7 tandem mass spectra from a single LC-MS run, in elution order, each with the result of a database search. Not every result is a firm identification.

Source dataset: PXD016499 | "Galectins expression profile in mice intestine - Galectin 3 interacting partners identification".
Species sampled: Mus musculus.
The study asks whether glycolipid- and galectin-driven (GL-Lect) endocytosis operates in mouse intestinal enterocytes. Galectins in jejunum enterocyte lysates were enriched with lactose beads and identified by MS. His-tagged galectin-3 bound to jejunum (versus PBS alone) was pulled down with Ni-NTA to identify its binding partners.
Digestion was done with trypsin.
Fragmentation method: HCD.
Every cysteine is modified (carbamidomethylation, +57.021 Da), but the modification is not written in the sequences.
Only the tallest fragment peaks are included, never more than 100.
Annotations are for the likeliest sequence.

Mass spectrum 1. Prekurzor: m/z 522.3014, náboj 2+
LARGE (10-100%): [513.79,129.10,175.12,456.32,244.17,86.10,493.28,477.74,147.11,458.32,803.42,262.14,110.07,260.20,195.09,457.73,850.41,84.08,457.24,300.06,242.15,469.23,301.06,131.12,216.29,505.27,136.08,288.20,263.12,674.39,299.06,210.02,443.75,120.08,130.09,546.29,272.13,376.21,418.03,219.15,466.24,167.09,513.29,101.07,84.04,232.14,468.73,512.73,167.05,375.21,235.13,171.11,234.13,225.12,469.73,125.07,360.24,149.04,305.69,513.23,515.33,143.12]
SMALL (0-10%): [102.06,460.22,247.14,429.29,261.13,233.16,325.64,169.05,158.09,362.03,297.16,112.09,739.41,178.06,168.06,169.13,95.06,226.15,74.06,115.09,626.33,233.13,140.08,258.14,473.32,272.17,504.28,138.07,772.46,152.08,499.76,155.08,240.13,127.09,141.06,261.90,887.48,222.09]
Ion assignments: {"84.04": "imm. E-H2O", "84.08": "imm. K-NH3", "86.10": "imm. L/I", "102.06": "imm. E", "112.09": "imm. R-NH3", "158.09": "y1-NH3", "175.12": "y1", "232.14": "y2", "272.13": "b2", "513.79": "precursor-NH3^2+", "515.33": "y5", "772.46": "y7", "887.48": "y8"}
Putative peptide: RDKELGLGR
Posterior probability: 98%
PTMs: none | Neutral mass: 1042.588 Da

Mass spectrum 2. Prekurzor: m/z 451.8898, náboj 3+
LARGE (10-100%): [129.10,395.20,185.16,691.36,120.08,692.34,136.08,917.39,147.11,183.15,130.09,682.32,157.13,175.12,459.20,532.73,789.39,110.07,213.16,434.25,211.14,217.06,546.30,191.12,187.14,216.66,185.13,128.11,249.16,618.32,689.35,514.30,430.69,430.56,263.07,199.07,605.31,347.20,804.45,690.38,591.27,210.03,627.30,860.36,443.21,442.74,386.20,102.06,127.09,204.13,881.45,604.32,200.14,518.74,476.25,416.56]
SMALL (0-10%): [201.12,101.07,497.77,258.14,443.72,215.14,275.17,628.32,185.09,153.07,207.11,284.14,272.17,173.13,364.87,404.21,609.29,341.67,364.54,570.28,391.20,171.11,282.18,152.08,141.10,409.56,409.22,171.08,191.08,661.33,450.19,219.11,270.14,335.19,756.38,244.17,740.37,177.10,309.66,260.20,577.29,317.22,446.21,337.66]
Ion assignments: {"101.07": "imm. Q", "129.10": "y1-H2O", "130.09": "y1-NH3", "136.08": "imm. Y", "147.11": "y1", "199.07": "b2-CH4SO", "263.07": "b2", "341.67": "y5^2+", "364.54": "y9^3+", "364.87": "y9^3+ iso1", "430.56": "precursor-CH4SO^3+", "446.21": "precursor-NH3^3+", "497.77": "y8^2+", "514.30": "y9-CH4SO^2+", "546.30": "y9^2+", "618.32": "y5-CH4SO", "682.32": "y5", "881.45": "y7"}
Putative peptide: M[+15.9949]DPLAKPM[+15.9949]QYK
Posterior probability: 90%
PTMs: oxidation on M1 and oxidation on M8 | Neutral mass: 1352.648 Da

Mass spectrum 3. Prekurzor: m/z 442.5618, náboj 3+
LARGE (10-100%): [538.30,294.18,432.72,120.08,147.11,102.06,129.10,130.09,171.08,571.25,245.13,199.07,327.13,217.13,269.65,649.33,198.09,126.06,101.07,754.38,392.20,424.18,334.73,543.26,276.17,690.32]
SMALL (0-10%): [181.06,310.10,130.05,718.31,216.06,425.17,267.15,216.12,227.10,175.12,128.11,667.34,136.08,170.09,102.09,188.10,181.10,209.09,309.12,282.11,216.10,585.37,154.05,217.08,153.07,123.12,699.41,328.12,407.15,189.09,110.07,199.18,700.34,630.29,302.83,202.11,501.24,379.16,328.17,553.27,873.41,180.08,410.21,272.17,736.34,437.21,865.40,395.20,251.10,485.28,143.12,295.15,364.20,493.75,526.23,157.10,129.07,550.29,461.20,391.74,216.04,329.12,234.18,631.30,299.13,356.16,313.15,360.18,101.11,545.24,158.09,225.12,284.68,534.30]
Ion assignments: {"101.11": "imm. K", "102.06": "a1", "136.08": "imm. Y", "158.09": "y1-NH3", "175.12": "y1", "209.09": "b2-H2O", "227.10": "b2", "437.21": "y6^2+", "493.75": "y7^2+", "501.24": "y3", "550.29": "y8^2+", "630.29": "y4", "873.41": "y6"}
Putative peptide: EPLIDKEYYR
Posterior probability: 90%
PTMs: none | Neutral mass: 1324.664 Da

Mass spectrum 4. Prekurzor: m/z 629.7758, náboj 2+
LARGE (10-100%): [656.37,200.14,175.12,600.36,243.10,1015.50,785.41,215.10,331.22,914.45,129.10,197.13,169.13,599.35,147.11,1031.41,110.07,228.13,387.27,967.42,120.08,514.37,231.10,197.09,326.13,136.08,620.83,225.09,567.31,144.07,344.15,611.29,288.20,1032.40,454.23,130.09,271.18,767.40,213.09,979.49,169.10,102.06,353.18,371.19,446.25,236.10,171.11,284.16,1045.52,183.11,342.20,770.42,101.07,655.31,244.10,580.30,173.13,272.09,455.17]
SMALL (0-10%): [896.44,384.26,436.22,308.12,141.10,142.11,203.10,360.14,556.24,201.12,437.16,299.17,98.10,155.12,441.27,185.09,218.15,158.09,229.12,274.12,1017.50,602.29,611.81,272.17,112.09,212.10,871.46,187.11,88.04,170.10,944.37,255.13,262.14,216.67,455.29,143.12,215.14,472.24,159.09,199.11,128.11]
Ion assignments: {"88.04": "imm. D", "102.06": "imm. E", "120.08": "imm. F", "129.10": "y1-H2O", "130.09": "y1-NH3", "147.11": "y1", "200.14": "a2", "228.13": "b2", "556.24": "y4", "655.31": "y5", "944.37": "y7", "967.42": "y8-CH4SO", "1031.41": "y8"}
Putative peptide: NISCEVDM[+15.9949]FK
Posterior probability: 90%
PTMs: oxidation on M8 | Neutral mass: 1257.537 Da

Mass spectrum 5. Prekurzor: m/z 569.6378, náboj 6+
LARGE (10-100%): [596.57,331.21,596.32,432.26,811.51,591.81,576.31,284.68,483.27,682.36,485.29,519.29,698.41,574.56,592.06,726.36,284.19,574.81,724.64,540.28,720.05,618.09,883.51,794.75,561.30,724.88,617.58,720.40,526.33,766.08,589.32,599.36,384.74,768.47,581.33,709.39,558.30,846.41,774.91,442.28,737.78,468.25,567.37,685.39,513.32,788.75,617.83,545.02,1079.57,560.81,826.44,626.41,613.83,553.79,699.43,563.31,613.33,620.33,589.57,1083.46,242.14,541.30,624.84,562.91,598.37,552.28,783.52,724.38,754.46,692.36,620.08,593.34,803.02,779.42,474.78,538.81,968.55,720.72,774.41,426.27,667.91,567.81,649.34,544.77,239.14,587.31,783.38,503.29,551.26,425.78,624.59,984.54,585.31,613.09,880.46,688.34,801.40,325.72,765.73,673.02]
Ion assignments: {"331.21": "y3", "432.26": "y4", "468.25": "b4-H2O", "474.78": "b8^2+", "503.29": "b9^2+", "519.29": "y5", "538.81": "b10^2+", "558.30": "y6-H2O", "576.31": "y6", "581.33": "b5-H2O", "599.36": "b5", "649.34": "b17^3+", "682.36": "b18^3+", "698.41": "b6", "720.05": "b19^3+", "765.73": "b20^3+", "794.75": "b21^3+", "801.40": "y8-H2O", "811.51": "b7", "1079.57": "b19^2+"}
Putative peptide: LRESIVLHGATLQEHTCVLHSIVGWGSTVGR
Posterior probability: 99%
PTMs: only the fixed ones | Neutral mass: 3411.783 Da

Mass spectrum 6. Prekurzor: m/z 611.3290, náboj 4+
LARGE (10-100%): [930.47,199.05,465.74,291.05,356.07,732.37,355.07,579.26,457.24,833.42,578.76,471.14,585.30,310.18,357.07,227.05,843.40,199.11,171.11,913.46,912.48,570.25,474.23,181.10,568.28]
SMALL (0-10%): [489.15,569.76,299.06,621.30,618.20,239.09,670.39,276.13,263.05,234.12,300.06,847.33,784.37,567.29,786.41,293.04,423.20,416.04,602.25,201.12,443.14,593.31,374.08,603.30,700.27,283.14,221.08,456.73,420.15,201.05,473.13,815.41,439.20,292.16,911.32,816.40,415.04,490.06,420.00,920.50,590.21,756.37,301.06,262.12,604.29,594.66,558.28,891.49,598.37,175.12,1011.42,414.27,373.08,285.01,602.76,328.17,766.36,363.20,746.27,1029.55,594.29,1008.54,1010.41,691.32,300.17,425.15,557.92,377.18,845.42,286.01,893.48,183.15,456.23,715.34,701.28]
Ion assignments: {"234.12": "a2", "262.12": "b2", "414.27": "y4", "594.66": "y16^3+", "786.41": "y14^2+", "891.49": "y16^2+", "1029.55": "y9"}
Putative peptide: NFISAAGPLTNDLVHNLNHPLGK
Posterior probability: 60%
Neutral mass: 2441.287 Da

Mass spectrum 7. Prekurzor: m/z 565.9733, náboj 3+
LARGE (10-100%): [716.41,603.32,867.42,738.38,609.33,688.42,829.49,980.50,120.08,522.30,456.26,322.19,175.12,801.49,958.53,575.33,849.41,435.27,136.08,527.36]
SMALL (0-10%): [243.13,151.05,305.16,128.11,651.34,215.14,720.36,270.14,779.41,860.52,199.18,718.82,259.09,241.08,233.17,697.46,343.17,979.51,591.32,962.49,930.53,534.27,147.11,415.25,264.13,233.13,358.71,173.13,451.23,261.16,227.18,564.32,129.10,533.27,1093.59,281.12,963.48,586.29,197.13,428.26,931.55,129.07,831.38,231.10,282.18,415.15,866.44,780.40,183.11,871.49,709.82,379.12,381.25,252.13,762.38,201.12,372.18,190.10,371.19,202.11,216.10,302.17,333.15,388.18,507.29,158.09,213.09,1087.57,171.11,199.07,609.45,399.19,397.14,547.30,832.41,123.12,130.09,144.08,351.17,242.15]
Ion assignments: {"120.08": "imm. F", "158.09": "y1-NH3", "173.13": "int SI-CO", "175.12": "y1", "183.11": "int SI-H2O", "199.18": "int LL-CO", "201.12": "int SI", "215.14": "int EL-CO", "227.18": "int LL", "231.10": "int EE-CO", "233.17": "int LF-CO", "241.08": "int EE-H2O", "243.13": "int EL", "259.09": "int EE", "261.16": "int LF", "302.17": "b5^2+", "305.16": "y2-NH3", "322.19": "y2", "343.17": "b3", "358.71": "b6^2+", "372.18": "int LEE", "415.25": "b7^2+", "428.26": "a4", "435.27": "y3", "456.26": "b4", "522.30": "y4", "547.30": "y9^2+", "575.33": "a5", "591.32": "y5-H2O", "603.32": "b5", "609.33": "y5", "688.42": "a6", "716.41": "b6", "720.36": "y6-H2O", "738.38": "y6", "801.49": "a7", "829.49": "b7", "849.41": "y7-H2O", "867.42": "y7", "958.53": "b8", "962.49": "y8-H2O", "963.48": "y8-NH3", "980.50": "y8", "1087.57": "b9", "1093.59": "y9"}
Putative peptide: RGELFLLEESSIFR
Posterior probability: 99%
PTMs: none | Neutral mass: 1694.898 Da